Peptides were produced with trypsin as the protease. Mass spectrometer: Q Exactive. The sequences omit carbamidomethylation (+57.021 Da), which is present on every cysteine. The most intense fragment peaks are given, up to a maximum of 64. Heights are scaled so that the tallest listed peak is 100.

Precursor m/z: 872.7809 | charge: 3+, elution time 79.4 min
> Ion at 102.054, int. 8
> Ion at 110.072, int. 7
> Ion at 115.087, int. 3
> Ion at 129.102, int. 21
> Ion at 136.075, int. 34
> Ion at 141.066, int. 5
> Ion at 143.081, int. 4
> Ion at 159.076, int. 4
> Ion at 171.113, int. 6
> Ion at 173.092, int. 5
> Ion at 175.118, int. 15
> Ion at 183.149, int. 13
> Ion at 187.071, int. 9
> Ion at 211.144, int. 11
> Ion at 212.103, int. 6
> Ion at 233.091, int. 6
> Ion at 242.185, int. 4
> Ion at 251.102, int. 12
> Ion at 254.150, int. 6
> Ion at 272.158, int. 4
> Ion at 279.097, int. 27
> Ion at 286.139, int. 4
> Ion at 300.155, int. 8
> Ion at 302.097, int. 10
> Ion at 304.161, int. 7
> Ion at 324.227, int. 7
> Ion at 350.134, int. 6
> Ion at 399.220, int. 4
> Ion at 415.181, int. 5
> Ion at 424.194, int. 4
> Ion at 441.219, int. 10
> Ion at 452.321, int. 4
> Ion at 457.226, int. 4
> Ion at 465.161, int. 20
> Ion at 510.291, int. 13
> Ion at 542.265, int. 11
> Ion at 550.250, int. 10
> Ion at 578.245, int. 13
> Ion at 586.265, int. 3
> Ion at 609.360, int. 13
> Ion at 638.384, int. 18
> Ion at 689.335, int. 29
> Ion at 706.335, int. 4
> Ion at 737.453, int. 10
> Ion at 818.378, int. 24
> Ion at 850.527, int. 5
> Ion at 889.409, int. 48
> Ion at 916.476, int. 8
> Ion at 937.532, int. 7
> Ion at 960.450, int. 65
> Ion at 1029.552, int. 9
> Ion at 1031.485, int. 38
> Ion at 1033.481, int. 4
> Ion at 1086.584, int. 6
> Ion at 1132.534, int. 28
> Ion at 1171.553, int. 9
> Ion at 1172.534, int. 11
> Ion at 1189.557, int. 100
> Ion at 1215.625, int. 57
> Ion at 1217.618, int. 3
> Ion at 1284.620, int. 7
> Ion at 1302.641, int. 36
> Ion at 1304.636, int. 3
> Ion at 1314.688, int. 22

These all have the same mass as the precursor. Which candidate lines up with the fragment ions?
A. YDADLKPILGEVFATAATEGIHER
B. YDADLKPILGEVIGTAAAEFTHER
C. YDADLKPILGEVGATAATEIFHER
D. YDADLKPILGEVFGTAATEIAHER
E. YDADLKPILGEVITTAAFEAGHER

B: YDADLKPILGEVIGTAAAEFTHER.

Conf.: 99%
Interpreted peaks: imm. E = 102.054, imm. H = 110.072, internal-AA-CO = 115.087, imm. Y = 136.075, internal-GT-H2O = 141.066, internal-AA = 143.081, internal-GT = 159.076, internal-LG = 171.113, internal-TA = 173.092, y1 = 175.118, internal-PI-CO = 183.149, internal-DA = 187.071, internal-PI = 211.144, internal-LK = 242.185, a2 = 251.102, internal-IGT-H2O = 254.150, internal-IGT = 272.158, b2 = 279.097, internal-GEV = 286.139, internal-ADL = 300.155, internal-DAD = 302.097, y2 = 304.161, internal-PIL = 324.227, b3 = 350.134, internal-LGEV = 399.220, internal-DADL = 415.181, y3-NH3 = 424.194, y3 = 441.219, internal-LKPI = 452.321, b4 = 465.161, internal-PILGE = 510.291, y4 = 542.265, a5 = 550.250, b5 = 578.245, internal-PILGEV = 609.360, y5 = 689.335, b6 = 706.335, y6 = 818.378, y7 = 889.409, b8 = 916.476, y8 = 960.450, b9 = 1029.552, y9 = 1031.485, b10 = 1086.584, y10 = 1132.534, y11-H2O = 1171.553, y11-NH3 = 1172.534, y11 = 1189.557, b11 = 1215.625, y12-H2O = 1284.620, y12 = 1302.641, b12 = 1314.688